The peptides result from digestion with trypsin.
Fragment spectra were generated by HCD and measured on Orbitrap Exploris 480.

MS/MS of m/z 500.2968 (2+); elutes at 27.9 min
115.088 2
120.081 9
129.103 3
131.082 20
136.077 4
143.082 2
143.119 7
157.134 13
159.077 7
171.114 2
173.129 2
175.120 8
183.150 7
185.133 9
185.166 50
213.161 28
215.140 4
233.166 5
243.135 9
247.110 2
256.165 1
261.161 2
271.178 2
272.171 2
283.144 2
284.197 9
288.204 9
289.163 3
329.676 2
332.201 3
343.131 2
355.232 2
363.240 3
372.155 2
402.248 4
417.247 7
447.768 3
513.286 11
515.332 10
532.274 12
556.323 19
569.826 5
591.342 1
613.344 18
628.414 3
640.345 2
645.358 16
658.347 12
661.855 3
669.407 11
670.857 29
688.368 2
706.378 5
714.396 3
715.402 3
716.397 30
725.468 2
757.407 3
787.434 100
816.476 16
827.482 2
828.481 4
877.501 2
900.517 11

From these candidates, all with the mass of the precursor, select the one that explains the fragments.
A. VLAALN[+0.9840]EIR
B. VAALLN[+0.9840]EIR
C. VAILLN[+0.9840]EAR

Answer: A, VLAALN[+0.9840]EIR.

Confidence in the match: secure
Peak identities: 787.434 (y7), 185.166 (a2), 716.397 (y6), 213.161 (b2), 645.358 (y5), 532.274 (y4), 900.517 (y8), 288.204 (y2), 243.135 (int(EI)), 284.197 (b3), 175.120 (y1), 417.247 (y3), 215.140 (int(EI-28)), 115.088 (int(AA-28)), 143.082 (int(AA)), 271.178 (y2-17), 355.232 (b4), 256.165 (int(LAA))